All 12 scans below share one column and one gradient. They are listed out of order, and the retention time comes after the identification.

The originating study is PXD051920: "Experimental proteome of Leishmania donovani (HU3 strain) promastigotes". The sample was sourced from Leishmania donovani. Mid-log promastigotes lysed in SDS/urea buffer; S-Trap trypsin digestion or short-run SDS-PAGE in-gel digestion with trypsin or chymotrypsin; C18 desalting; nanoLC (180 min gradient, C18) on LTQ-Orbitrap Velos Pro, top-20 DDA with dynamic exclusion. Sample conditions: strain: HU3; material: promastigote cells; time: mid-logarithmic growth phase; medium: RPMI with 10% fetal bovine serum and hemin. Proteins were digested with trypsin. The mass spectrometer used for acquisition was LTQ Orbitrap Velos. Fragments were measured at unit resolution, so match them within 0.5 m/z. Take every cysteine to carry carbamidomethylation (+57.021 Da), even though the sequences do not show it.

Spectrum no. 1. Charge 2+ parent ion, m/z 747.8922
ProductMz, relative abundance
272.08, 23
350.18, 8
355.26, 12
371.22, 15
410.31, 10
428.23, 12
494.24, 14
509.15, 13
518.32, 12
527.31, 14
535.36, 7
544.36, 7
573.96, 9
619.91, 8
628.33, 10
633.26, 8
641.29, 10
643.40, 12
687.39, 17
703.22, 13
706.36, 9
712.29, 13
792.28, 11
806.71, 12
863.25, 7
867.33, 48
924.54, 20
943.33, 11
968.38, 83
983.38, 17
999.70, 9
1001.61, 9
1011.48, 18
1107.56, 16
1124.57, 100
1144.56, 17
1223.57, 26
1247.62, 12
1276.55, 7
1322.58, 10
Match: TAVVGVTDEEVFTK [0.99]
Assigned peaks: 494.24 y4, 867.33 y7 +DEE, 968.38 y8 +T, 1124.57 y10 +GV, 1223.57 y11 +V, 1322.58 y12 +V, 272.08 b3 +TAV, 371.22 b4 +V, 428.23 b5 +G, 527.31 b6 +V, 628.33 b7 +T, 1247.62 b12, 1107.56 y10-NH3, 410.31 b5-H2O, 983.38 b10-H2O
Retention time: 112.1 min

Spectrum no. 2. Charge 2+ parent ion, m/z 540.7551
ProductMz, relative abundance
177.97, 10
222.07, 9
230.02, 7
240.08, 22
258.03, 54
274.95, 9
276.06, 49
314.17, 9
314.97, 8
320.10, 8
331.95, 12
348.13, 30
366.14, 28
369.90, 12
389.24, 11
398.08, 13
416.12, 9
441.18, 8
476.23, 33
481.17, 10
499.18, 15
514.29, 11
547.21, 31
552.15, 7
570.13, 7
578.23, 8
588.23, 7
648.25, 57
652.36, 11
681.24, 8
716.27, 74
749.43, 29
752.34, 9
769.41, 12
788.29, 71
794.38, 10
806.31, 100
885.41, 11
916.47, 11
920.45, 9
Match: CNGTTASIEK [0.99]
Assigned peaks: 276.06 y2 +EK, 389.24 y3 +I, 476.23 y4 +S, 547.21 y5 +A, 648.25 y6 +T, 749.43 y7 +T, 806.31 y8 +G, 920.45 y9 +N, 274.95 b2 +CN, 331.95 b3 +G, 366.14 y7-H2O²⁺, 416.12 b4-NH3, 588.23 b6-NH3, 258.03 b2-NH3 or y2-H2O
Retention time: 23.3 min

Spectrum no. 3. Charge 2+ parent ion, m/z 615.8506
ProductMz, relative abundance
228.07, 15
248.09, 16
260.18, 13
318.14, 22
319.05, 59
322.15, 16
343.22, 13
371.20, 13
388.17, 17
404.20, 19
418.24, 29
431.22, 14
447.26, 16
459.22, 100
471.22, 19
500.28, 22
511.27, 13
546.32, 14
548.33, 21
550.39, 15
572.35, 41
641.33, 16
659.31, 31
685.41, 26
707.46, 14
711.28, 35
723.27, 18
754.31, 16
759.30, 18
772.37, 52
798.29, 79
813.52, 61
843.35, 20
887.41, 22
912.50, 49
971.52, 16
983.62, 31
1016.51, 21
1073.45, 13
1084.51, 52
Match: SCAVQLIAQIK [0.99]
Assigned peaks: 260.18 y2 +IK, 388.17 y3 +Q, 459.22 y4 +A, 572.35 y5 +I, 685.41 y6 +L, 343.22 y6²⁺, 813.52 y7 +Q, 912.50 y8 +V, 983.62 y9 +A, 248.09 b2 +SC, 319.05 b3 +A, 418.24 b4 +V, 546.32 b5 +Q, 659.31 b6 +L, 772.37 b7 +I, 843.35 b8 +A, 971.52 b9 +Q, 1084.51 b10 +I, 371.20 y3-NH3, 641.33 b6-H2O, 754.31 b7-H2O
Retention time: 122.3 min

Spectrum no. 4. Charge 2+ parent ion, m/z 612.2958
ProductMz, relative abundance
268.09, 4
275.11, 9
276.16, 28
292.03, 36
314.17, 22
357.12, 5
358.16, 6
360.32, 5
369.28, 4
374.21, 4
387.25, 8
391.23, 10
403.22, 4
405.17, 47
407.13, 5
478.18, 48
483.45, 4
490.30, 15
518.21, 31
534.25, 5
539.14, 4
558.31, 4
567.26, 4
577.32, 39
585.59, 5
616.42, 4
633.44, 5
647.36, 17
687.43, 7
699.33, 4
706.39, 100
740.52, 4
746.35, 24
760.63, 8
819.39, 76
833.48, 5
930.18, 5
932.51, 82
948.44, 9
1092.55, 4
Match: MCLIEVSDTR [0.99]
Assigned peaks: 276.16 y2 +TR, 391.23 y3 +D, 478.18 y4 +S, 577.32 y5 +V, 706.39 y6 +E, 819.39 y7 +I, 932.51 y8 +L, 1092.55 y9 +C, 292.03 b2 +MC, 405.17 b3 +L, 518.21 b4 +I, 647.36 b5 +E, 746.35 b6 +V, 833.48 b7 +S, 948.44 b8 +D, 374.21 y3-NH3, 387.25 b3-H2O, 490.30 a4
Retention time: 102.9 min

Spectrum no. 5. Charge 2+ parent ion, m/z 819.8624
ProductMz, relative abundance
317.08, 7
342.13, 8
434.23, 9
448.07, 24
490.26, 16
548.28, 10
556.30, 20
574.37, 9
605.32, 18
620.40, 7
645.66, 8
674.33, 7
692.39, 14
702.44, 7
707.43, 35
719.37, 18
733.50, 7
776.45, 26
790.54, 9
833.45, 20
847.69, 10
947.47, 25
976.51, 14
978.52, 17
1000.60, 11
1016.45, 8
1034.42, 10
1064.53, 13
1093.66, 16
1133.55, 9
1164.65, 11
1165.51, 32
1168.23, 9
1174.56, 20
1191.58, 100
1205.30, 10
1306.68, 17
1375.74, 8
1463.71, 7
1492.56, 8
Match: MSNDPFNNNGNWTK [0.99]
Assigned peaks: 434.23 y3 +WTK, 548.28 y4 +N, 605.32 y5 +G, 719.37 y6 +N, 833.45 y7 +N, 947.47 y8 +N, 1191.58 y10 +PF, 1306.68 y11 +D, 448.07 b4, 692.39 b6 +PF, 1034.42 b9 +NNN, 1492.56 b13, 1174.56 y10-NH3, 674.33 b6-H2O, 1016.45 b9-H2O
Retention time: 104.6 min

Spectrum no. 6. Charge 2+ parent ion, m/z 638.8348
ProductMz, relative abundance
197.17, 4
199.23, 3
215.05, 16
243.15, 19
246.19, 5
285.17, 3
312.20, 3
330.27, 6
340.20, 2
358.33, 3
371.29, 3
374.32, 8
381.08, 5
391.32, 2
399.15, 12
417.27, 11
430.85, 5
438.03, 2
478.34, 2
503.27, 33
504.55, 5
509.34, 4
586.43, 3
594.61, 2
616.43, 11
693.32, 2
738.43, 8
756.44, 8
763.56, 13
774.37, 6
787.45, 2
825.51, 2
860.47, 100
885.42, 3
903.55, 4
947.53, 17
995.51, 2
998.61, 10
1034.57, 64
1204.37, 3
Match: LESSPFIEQAR [0.99]
Assigned peaks: 246.19 y2 +AR, 374.32 y3 +Q, 503.27 y4 +E, 616.43 y5 +I, 763.56 y6 +F, 860.47 y7 +P, 430.85 y7²⁺, 947.53 y8 +S, 1034.57 y9 +S, 243.15 b2 +LE, 330.27 b3 +S, 417.27 b4 +S, 774.37 b7 +PFI, 903.55 b8 +E, 312.20 b3-H2O, 399.15 b4-H2O, 756.44 b7-H2O, 885.42 b8-H2O, 215.05 a2
Retention time: 90.0 min

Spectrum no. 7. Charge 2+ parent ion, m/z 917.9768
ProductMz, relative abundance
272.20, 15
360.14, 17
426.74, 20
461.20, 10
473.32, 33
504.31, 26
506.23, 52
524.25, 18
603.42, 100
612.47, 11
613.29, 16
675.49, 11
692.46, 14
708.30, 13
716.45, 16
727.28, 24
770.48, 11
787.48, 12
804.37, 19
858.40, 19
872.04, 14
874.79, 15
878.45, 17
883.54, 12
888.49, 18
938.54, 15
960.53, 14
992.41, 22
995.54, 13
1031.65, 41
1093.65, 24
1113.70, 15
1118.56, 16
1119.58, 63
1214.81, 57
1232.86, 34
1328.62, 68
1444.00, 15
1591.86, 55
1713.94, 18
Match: MLFDPLSLSDLPFDPK [0.99]
Assigned peaks: 506.23 y4, 603.42 y5 +P, 716.45 y6 +L, 1031.65 y9 +LSD, 1118.56 y10 +S, 1328.62 y12 +PL, 1444.00 y13 +D, 804.37 b7, 1119.58 b10 +LSD, 1232.86 b11 +L, 1591.86 b14 +PFD, 1214.81 b11-H2O or y11-NH3
Retention time: 187.3 min

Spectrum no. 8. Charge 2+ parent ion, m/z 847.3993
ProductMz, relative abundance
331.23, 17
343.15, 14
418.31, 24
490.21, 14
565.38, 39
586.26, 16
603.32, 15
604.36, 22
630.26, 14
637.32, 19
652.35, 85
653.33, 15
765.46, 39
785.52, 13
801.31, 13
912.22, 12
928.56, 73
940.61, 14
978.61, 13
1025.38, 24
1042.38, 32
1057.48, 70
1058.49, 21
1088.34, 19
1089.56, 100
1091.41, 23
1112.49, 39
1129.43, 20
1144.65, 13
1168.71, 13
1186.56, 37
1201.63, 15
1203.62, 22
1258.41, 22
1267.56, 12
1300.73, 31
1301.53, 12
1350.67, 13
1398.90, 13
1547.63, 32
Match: DMFNEEYLSFSAIK [0.99]
Assigned peaks: 331.23 y3 +AIK, 418.31 y4 +S, 565.38 y5 +F, 652.35 y6 +S, 765.46 y7 +L, 928.56 y8 +Y, 1057.48 y9 +E, 1186.56 y10 +E, 1300.73 y11 +N, 637.32 b5, 1042.38 b8 +EYL, 1129.43 b9 +S, 1547.63 b13, 490.21 b4-H2O, 912.22 b7-NH3, 1025.38 b8-NH3, 1258.41 b10-H2O, 653.33 y6 isotope, 1058.49 y9 isotope
Retention time: 166.1 min

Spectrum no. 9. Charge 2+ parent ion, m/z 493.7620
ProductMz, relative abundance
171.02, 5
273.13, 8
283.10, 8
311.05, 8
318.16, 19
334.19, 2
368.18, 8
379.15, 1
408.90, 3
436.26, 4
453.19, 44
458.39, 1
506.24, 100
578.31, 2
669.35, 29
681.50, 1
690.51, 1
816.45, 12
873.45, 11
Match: LGFYPSFR [0.99]
Assigned peaks: 506.24 y4, 669.35 y5 +Y, 816.45 y6 +F, 408.90 y6²⁺, 873.45 y7 +G, 171.02 b2 +LG, 318.16 b3 +F, 578.31 b5 +YP
Retention time: 131.1 min

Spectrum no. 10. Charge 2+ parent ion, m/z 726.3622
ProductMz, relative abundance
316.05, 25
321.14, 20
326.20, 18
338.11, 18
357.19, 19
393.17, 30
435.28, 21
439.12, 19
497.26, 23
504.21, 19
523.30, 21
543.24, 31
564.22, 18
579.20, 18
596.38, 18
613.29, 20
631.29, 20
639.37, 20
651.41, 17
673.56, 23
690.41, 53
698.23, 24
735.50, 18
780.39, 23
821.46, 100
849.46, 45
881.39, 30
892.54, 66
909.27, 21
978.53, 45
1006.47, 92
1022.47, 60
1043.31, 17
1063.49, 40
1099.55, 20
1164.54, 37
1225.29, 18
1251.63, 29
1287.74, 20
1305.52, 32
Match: AESSANALGEEFVK [0.99]
Assigned peaks: 393.17 y3 +FVK, 651.41 y5 +EE, 821.46 y7 +LG, 892.54 y8 +A, 1006.47 y9 +N, 1164.54 y11 +SA, 1251.63 y12 +S, 631.29 b7, 1305.52 b13, 357.19 b4-H2O, 543.24 b6-NH3, 613.29 b7-H2O, 504.21 y4-H2O or y9²⁺
Retention time: 102.2 min

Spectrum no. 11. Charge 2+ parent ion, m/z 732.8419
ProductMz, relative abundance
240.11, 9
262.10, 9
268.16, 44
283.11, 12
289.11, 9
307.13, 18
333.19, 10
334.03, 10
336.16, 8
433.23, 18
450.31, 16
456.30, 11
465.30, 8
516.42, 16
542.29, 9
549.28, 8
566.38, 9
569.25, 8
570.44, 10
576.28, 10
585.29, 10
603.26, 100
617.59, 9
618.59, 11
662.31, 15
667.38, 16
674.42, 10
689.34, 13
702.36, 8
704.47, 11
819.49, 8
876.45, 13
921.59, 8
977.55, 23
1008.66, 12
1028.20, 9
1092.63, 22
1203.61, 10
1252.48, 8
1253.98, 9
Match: VLCDTGDEEIASR [0.99]
Assigned peaks: 262.10 y2 +SR, 333.19 y3 +A, 704.47 y6 +EEI, 819.49 y7 +D, 876.45 y8 +G, 977.55 y9 +T, 1092.63 y10 +D, 1252.48 y11 +C, 1203.61 b11, 674.42 y12-H2O²⁺
Retention time: 67.1 min

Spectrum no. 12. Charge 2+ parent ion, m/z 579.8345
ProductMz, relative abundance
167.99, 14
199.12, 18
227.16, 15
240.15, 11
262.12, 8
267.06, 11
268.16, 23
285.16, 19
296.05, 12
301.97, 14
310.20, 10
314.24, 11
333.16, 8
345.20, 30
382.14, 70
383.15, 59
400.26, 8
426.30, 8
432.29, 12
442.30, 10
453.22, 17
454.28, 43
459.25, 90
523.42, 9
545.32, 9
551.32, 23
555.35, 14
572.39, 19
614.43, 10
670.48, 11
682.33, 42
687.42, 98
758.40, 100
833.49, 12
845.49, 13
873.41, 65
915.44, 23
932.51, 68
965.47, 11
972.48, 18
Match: LLSYHIVADK [0.99]
Assigned peaks: 262.12 y2 +DK, 333.16 y3 +A, 432.29 y4 +V, 545.32 y5 +I, 682.33 y6 +H, 845.49 y7 +Y, 932.51 y8 +S, 523.42 y9²⁺ +L, 227.16 b2 +LL, 314.24 b3 +S, 614.43 b5 +YH, 915.44 y8-NH3, 459.25 b4-H2O, 199.12 a2
Retention time: 82.4 min